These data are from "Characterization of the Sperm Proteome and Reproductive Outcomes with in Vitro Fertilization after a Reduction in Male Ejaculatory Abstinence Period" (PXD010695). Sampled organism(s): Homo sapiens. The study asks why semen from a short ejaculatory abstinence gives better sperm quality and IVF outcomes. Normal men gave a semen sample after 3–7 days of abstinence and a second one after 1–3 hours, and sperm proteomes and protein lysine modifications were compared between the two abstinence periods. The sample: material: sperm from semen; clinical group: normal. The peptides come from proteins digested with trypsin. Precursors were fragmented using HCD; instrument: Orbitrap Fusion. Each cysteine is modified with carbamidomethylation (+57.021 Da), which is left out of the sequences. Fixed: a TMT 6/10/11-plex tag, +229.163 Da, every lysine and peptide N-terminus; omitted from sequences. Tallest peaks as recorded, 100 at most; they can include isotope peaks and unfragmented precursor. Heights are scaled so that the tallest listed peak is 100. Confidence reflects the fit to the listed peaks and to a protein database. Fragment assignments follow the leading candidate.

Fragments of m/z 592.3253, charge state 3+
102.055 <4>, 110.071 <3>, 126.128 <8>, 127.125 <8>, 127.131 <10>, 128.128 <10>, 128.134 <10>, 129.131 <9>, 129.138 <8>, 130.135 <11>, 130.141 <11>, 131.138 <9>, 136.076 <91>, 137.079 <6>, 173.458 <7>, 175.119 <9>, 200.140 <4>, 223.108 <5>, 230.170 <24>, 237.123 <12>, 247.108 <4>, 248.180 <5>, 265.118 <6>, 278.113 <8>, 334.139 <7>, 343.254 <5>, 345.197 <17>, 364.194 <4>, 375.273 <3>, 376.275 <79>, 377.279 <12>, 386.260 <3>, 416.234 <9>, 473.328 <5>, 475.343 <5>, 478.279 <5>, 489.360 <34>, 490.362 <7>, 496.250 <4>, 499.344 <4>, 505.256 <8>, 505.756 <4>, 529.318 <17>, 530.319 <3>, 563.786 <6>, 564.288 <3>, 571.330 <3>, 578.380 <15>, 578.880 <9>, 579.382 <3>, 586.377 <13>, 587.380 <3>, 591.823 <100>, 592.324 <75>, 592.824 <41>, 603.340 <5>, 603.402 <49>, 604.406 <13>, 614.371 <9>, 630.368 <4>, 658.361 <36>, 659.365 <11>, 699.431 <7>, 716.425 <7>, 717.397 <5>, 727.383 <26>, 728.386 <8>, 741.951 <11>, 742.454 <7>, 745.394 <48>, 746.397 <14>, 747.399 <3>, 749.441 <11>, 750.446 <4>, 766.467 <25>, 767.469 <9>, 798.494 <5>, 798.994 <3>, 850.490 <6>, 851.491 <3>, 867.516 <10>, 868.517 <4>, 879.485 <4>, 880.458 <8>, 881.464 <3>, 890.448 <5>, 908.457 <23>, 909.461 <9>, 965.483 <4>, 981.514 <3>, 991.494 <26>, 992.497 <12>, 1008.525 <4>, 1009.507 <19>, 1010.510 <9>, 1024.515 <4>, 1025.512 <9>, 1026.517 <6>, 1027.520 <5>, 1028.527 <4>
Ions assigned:
E immonium	102.06
tag reporter	126.13
tag reporter	127.13
tag reporter	127.13
tag reporter	128.13
tag reporter	128.13
tag reporter	129.13
tag reporter	129.14
tag reporter	130.14
tag reporter	130.14
tag reporter	131.14
Y immonium	136.08
Y immonium iso1	137.08
intact tag	230.17
internal-YT-CO	237.12
internal-YT-H2O	247.11
internal-YT	265.12
internal-YN	278.11
b1+	345.20
y1+	376.28
y1+ iso1	377.28
b2+	416.23
y2+	489.36
y2+ iso1	490.36
b3+	529.32
b3+ iso1	530.32
y3-NH3+	586.38
y3-NH3+ iso1	587.38
precursor+++	592.32
y3+	603.40
y3+ iso1	604.41
a4+	630.37
b4+	658.36
b4+ iso1	659.37
a5+	717.40
b5-H2O+	727.38
b5-H2O+ iso1	728.39
b5+	745.39
b5+ iso1	746.40
b5+ iso2	747.40
y4-NH3+	749.44
y4-NH3+ iso1	750.45
y4+	766.47
y4+ iso1	767.47
y5-NH3+	850.49
y5-NH3+ iso1	851.49
y5+	867.52
y5+ iso1	868.52
a6+	880.46
a6+ iso1	881.46
b6-H2O+	890.45
b6+	908.46
b6+ iso1	909.46
a7+	981.51
b7-H2O+	991.49
b7-H2O+ iso1	992.50
b7+	1009.51
b7+ iso1	1010.51
Candidates:
- N(+0.98)ALESYTYNIK	0.99
Chemical formula: C75[13C]8H129N15[15N]2O25
Precursor error: -0.8 ppm
Share of listed intensity explained: 72%
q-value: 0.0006
Taxon: Homo sapiens
Stretches of unproven order: none